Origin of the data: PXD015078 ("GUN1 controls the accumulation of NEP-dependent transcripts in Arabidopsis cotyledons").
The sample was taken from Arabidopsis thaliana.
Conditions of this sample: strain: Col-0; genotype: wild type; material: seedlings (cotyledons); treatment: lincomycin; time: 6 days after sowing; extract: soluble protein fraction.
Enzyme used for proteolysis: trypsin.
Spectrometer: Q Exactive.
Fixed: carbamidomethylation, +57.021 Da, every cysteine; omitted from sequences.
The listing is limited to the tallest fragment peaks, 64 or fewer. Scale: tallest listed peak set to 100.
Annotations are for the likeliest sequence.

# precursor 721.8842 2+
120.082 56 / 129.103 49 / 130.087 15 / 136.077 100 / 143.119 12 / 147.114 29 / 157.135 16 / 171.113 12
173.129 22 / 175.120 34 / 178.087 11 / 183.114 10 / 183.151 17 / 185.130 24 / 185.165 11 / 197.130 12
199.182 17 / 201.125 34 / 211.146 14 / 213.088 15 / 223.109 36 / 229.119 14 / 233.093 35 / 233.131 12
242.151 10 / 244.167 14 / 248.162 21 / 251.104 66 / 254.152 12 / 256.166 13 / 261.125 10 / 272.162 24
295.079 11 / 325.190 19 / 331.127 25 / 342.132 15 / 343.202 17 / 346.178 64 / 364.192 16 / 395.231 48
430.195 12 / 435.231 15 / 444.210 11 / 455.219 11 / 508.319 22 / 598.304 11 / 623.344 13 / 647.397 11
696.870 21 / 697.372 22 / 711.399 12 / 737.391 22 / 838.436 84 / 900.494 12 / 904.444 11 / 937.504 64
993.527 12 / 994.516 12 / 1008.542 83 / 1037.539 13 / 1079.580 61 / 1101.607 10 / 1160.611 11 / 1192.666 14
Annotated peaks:
imm(F) 120.082
y_1-H2O 129.103
y_1-NH3 130.087
imm(Y) 136.077
internal AV-CO 143.119
y_1 147.114
internal LA-CO 157.135
internal AV 171.113
internal SL-CO 173.129
internal SL-H2O 183.114
internal LA 185.130
internal SL 201.125
a_2 223.109
internal DI 229.119
b_2-H2O 233.093
internal AAV 242.151
y_2 248.162
b_2 251.104
internal SLA-H2O 254.152
internal LAA 256.166
internal SLA 272.162
internal TND 331.127
internal SLAA 343.202
b_3-H2O 346.178
b_3 364.192
y_3 395.231
internal VTND 430.195
b_4 435.231
internal TNDI 444.210
y_4 508.319
y_5 623.344
y_6 737.391
y_7 838.436
y_8 937.504
y_9 1008.542
y_10 1079.580
y_11 1192.666
Peptide: YSLAAVTNDIFTK (confidence 0.99)
PTMs: none | Theoretical neutral mass: 1441.7453 Da | Error: +5.9 ppm | Explained intensity: 76% | Backbone bonds with an ion: 11 of 12 | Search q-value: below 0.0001 | Precursor neutral mass: 1441.754 Da